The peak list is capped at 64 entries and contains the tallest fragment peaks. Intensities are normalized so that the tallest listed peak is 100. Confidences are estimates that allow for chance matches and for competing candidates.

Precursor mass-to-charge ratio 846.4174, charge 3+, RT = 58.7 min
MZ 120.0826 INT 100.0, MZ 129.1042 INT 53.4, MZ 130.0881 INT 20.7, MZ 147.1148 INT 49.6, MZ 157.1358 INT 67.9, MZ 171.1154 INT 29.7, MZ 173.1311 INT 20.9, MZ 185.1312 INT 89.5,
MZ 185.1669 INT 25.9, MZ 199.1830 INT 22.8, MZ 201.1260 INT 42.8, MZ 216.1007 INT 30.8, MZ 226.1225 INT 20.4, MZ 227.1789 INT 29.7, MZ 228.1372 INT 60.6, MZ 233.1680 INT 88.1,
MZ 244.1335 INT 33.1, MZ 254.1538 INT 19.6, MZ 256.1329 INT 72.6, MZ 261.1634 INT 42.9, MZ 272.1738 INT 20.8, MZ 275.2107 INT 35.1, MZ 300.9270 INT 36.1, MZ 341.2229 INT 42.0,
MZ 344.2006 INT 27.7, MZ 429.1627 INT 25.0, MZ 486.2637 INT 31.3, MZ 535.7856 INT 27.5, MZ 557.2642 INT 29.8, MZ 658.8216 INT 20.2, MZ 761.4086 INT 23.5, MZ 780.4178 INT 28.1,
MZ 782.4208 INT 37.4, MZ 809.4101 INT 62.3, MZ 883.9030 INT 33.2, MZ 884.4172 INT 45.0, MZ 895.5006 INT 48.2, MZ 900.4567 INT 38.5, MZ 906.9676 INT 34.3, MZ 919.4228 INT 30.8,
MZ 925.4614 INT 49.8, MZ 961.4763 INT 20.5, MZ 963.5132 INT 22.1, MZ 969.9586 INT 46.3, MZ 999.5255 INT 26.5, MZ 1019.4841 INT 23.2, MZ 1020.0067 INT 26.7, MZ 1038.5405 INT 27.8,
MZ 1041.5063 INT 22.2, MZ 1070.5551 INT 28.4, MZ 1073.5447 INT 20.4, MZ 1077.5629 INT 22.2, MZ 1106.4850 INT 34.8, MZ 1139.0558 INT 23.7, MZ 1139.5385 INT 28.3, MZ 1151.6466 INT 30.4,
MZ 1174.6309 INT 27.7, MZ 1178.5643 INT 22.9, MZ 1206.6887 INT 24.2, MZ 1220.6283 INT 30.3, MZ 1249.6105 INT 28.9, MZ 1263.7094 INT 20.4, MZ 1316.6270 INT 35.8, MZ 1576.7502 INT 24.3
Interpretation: FLTVTN[+0.9840]HFPYPLDDDNVEFPR (prob. 0.65); FLTVTNHFPYPLDDDNVEFPR isolated at M+1 (prob. 0.10)
The extra dalton could be deamidation or an isotope peak.
Measured neutral mass: 2536.230 Da
Explained peaks (best match): Imm-F at 120.0826, a2 at 233.1680, b2 at 261.1634, y2 at 272.1738, b3-H2O at 344.2006, y11²⁺ at 658.8216, y6 at 761.4086, b8 at 961.4763, b9-NH3 at 1041.5063, y9 at 1106.4850, y19²⁺ at 1139.0558, y11 at 1316.6270, y13 at 1576.7502

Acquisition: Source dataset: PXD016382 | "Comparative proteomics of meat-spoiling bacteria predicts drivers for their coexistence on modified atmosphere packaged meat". Sample conditions: material: bacterial cells; medium: meat simulation medium; time: exponential growth phase. The sample was digested using trypsin. Acquisition details: instrument Q Exactive HF-X, fragmentation HCD.